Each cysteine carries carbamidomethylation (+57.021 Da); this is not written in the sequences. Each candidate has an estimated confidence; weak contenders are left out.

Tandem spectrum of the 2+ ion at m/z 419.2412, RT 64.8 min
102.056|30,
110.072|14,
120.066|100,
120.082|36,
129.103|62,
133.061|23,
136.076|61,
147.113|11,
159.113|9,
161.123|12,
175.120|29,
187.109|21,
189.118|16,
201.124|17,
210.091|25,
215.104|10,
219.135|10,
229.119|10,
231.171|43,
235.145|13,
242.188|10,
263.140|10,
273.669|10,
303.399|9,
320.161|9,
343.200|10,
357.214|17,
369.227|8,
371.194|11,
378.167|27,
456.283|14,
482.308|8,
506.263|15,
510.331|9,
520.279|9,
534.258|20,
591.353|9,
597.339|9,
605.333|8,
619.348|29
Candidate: LKDVYVT (probable)
Formula: C39H64N8O12 | Precursor error: +4.1 ppm | Source protein: NADH dehydrogenase [ubiquinone] 1 alpha subcomplex assembly factor 4 (NdufAF4, Q9VH39) | Residues: 68-74 | Measured neutral mass: 836.468 Da
Interpreted peaks: {"y1-H2O": 102.056, "y1": 120.066, "Imm-Y": 136.076, "y2-H2O": 201.124, "y2": 219.135, "b2": 242.188, "int(KDV)": 343.200, "b3": 357.214, "int(DVY)": 378.167, "b4": 456.283, "int(KDVY)": 506.263, "a5": 591.353, "b5": 619.348}

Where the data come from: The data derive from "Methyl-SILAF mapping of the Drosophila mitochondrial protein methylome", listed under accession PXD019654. Organism(s): Drosophila melanogaster. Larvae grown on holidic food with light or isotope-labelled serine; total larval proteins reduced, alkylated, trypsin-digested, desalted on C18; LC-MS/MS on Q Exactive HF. The digestion used trypsin. Fragmentation: HCD.